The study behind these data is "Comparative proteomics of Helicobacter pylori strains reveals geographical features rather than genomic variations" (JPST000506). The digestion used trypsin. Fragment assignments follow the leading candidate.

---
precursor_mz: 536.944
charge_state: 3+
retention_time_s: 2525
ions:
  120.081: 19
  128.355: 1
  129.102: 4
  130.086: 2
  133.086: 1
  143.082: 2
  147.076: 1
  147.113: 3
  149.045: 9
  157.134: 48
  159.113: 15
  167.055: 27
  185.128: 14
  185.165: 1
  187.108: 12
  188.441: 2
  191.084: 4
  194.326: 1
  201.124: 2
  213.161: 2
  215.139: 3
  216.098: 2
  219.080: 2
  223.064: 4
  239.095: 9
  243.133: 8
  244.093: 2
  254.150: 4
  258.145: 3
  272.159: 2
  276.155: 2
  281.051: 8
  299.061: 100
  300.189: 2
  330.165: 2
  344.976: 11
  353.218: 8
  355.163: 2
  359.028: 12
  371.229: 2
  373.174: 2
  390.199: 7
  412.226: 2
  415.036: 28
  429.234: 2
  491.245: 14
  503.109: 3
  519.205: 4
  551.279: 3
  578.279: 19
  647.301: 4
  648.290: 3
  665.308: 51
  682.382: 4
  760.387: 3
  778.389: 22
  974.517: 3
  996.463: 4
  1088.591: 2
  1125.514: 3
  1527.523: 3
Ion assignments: 129.10 [y1-H2O] | 130.09 [y1-NH3] | 147.11 [y1] | 157.13 [a2] | 159.11 [int(SV-CO)] | 185.13 [b2] | 185.17 [int(VL-CO)] | 187.11 [int(SV)] | 191.08 [int(SM-CO)] | 201.12 [int(LS)] | 213.16 [int(VL)] | 215.14 [int(LE-CO)] | 216.10 [int(TN)] | 219.08 [int(SM)] | 243.13 [int(LE)] | 244.09 [int(NE)] | 254.15 [b3-H2O] | 258.15 [y2-H2O] | 272.16 [b3] | 276.16 [y2] | 300.19 [int(LSV)] | 330.17 [int(LES)] | 353.22 [b4-H2O] | 371.23 [b4] | 373.17 [y3-NH3] | 390.20 [y3] | 429.23 [int(SVLE)] | 491.25 [y4] | 578.28 [y5] | 647.30 [y6-H2O] | 648.29 [y6-NH3] | 665.31 [y6] | 682.38 [b7-H2O] | 760.39 [y7-H2O] | 778.39 [y7] | 996.46 [y9] | 1125.51 [y10]
First choice: ALSVLESMLSSTNEK (prob. 99%)
Modified residues: none; Elemental formula: C67H117N17O26S; Monoisotopic mass: 1607.8076 Da; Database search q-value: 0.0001; Source protein: Cysteine--tRNA ligase (cysS, P41259); Observed mass: 1607.810 Da; Stretches of unproven order: A1-L2, S7-M8